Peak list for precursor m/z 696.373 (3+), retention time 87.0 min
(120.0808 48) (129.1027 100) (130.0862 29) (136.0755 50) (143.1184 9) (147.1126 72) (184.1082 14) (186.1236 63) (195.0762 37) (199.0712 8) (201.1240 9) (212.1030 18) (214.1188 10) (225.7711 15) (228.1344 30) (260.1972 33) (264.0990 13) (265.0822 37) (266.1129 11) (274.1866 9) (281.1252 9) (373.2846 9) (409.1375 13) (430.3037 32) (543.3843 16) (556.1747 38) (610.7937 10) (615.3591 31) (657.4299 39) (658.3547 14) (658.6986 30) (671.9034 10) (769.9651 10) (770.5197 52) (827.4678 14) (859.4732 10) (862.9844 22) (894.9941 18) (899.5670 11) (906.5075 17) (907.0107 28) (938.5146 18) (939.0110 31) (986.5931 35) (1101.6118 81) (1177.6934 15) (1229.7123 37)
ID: NPSADM(+15.99)LLKDSELNLGLIK
Confidence in the match: very high
Other candidates: none in contention
Mods: oxidation on M6 | Share of listed intensity explained: 65% | Bond coverage: 15 of 18 | Protein match: Fructokinase-2 (LOC101261091, A0A3Q7IVX9) | Organism: Solanum lycopersicum
Marked peaks: 129.1027 [y1-H2O] | 130.0862 [y1-NH3] | 147.1126 [y1] | 184.1082 [a2] | 195.0762 [b2-NH3] | 212.1030 [b2] | 228.1344 [internal LN] | 260.1972 [y2] | 281.1252 [b3-H2O] | 373.2846 [y3] | 430.3037 [y4] | 543.3843 [y5] | 615.3591 [y11 2+] | 657.4299 [y6] | 671.9034 [y12 2+] | 770.5197 [y7] | 859.4732 [y15 2+] | 894.9941 [y16 2+] | 899.5670 [y8] | 906.5075 [y17-CH4SO 2+] | 907.0107 [y17-CH4SO 2+ isotope] | 938.5146 [y17 2+] | 939.0110 [y17 2+ isotope] | 986.5931 [y9] | 1101.6118 [y10] | 1229.7123 [y11]

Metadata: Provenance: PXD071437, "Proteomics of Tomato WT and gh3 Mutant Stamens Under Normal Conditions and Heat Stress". The origin of the sample is Solanum lycopersicum. Conditions of this sample: strain: Micro-Tom; material: stamens from 10 mm floral buds. Digest: trypsin. Instrument for these spectra: Q Exactive.